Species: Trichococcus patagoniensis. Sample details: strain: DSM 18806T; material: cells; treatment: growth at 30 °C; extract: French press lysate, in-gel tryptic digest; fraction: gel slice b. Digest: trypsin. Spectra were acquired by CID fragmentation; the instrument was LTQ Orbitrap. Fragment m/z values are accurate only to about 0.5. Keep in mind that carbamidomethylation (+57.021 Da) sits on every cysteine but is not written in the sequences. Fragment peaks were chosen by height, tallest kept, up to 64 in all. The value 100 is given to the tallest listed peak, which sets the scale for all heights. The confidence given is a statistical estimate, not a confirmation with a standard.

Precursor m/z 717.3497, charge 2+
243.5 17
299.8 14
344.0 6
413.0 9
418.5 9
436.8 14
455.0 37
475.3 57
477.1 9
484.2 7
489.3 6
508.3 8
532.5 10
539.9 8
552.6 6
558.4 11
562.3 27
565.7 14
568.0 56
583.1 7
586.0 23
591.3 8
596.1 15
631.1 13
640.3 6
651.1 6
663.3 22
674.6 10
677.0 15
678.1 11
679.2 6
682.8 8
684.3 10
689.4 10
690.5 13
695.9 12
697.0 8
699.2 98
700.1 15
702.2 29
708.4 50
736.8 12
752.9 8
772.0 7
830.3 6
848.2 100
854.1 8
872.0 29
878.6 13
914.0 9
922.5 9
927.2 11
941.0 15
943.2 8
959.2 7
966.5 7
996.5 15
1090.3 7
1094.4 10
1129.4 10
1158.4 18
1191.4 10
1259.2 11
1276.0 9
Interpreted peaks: 344.0 [b3], 455.0 [b4-H2O], 475.3 [y4], 558.4 [a5], 562.3 [y5], 663.3 [y6], 708.4 [prec-H2O(2+)], 830.3 [y8-H2O], 848.2 [y8], 1090.3 [y10], 1191.4 [y11]
Hits:
* ELTELQGTSGNER 99%
Theoretical neutral mass: 1432.6794 Da; Mass error: +3.8 ppm; Share of listed intensity explained: 31%; Backbone bonds with an ion: 6 of 12; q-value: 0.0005; Measured neutral mass: 1432.685 Da